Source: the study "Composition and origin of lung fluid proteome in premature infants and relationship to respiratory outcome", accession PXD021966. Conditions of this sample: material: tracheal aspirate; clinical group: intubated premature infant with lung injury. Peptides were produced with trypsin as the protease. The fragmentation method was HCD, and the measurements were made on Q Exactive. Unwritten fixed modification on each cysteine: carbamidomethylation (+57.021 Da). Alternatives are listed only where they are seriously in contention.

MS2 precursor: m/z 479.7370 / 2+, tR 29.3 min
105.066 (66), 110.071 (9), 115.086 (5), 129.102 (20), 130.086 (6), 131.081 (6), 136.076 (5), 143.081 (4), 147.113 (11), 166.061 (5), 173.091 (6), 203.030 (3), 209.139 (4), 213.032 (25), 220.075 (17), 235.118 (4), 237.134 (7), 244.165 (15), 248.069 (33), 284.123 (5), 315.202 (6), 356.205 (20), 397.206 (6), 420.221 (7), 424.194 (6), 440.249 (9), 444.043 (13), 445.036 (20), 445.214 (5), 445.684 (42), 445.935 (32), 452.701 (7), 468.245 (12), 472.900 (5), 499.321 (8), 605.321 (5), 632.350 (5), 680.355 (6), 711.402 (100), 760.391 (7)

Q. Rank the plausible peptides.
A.
* SCPDALAPK 99%

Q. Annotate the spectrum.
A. [(147.11, "y1"), (244.17, "y2"), (315.20, "y3"), (499.32, "y5"), (711.40, "y7"), (356.21, "y7 2+"), (248.07, "b2"), (129.10, "y1-H2O"), (130.09, "y1-NH3"), (220.08, "a2"), (284.12, "internal PDA"), (397.21, "internal PDAL"), (468.25, "internal PDALA")]

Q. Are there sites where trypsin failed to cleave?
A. Count: 0.